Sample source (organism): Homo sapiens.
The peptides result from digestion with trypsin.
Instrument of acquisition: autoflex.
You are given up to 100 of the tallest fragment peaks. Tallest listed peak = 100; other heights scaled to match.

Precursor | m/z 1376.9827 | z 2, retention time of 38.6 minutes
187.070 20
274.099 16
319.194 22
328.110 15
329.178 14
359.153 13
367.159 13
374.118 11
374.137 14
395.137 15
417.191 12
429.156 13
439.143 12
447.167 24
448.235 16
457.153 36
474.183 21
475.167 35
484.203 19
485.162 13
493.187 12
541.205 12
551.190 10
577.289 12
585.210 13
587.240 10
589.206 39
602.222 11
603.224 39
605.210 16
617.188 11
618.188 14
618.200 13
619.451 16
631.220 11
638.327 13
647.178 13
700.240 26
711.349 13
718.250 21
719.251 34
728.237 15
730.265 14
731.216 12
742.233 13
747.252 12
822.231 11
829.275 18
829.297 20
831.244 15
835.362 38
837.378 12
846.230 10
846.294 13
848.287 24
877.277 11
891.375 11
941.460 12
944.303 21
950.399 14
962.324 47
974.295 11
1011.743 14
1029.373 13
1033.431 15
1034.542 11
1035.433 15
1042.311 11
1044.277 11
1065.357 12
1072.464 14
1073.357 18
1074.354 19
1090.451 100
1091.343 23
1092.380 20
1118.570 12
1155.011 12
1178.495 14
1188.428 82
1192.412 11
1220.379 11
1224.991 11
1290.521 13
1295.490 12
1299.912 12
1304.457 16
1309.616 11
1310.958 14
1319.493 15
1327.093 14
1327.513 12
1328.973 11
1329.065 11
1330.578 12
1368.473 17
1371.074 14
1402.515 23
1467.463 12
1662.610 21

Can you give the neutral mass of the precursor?
2751.951 Da, obtained as 2 × (m/z − 1.00728).

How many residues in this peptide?
23 residues long.

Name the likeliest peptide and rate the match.
EDTEQDEDEEMDVGT[Phospho]DEEEETAK
Reliability: almost certain, 99%
Runners-up: n/a

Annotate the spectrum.
mz,ion
319.194,y3+
448.235,y4+
577.289,y5+
835.362,y7+
950.399,y8+
1188.428,y10+
1402.515,y12+
1662.610,y14+
475.167,b4+
603.224,b5+
718.250,b6+
962.324,b8+
1091.343,b9+
1033.431,y9-H3PO4+
1090.451,y10-H3PO4+
328.110,b3-H2O+
457.153,b4-H2O+
585.210,b5-H2O+
700.240,b6-H2O+
829.275,b7-H2O+
944.303,b8-H2O+
1073.357,b9-H2O+
1074.354,b9-NH3+
1368.473,parent-NH3++
359.153,int TEQ
374.118,int EDE
474.183,int DTEQ

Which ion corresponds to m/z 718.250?
The peak at m/z 718.250 belongs to b6+, i.e. the first 6 residues (EDTEQD), charge 1+.

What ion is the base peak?
The annotation at m/z 1090.451 is y10-H3PO4+, which stands for the last 10 residues (GTDEEEETAK), charge 1+ after loss of phosphoric acid.

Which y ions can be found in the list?
y3, y4, y5, y7, y8, y10, y12 and y14.